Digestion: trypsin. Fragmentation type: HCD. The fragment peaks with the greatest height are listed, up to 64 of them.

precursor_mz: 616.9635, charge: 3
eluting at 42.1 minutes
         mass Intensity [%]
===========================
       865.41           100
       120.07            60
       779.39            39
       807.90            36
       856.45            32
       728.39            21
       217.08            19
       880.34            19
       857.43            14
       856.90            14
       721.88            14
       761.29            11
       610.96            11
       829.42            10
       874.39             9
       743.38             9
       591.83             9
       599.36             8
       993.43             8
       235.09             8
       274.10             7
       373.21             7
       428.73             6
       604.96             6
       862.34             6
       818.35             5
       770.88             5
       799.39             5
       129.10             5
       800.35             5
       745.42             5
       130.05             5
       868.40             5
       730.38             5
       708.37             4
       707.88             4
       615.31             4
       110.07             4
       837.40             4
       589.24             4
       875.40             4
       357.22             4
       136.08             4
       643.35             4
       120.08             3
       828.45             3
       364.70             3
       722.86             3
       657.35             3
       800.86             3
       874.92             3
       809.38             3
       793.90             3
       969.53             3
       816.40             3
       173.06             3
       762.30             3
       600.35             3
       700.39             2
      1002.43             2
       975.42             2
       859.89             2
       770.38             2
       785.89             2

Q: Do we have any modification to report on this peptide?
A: Yes, it is modified: deamidation on N13.

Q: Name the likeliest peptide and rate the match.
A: ISRLEEQLGRMEN[Deamidated]GDT
Posterior probability: 99%

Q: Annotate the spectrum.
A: 120.07 -> y1; 173.06 -> internal N[Deamidated]G; 217.08 -> y2-H2O; 235.09 -> y2; 274.10 -> y3-H2O; 357.22 -> b3; 364.70 -> b6^2; 428.73 -> b7^2; 591.83 -> b10^2; 610.96 -> p-H2O^3; 657.35 -> b11^2; 721.88 -> b12^2; 728.39 -> b6; 770.38 -> b13-H2O^2; 770.88 -> b13-NH3^2; 779.39 -> b13^2; 799.39 -> b14-NH3^2; 807.90 -> b14^2; 856.45 -> b7; 856.90 -> b15-NH3^2; 859.89 -> y15-NH3^2; 862.34 -> y8-H2O; 865.41 -> b15^2; 868.40 -> y15^2; 880.34 -> y8; 969.53 -> b8; 975.42 -> y9-H2O; 993.43 -> y9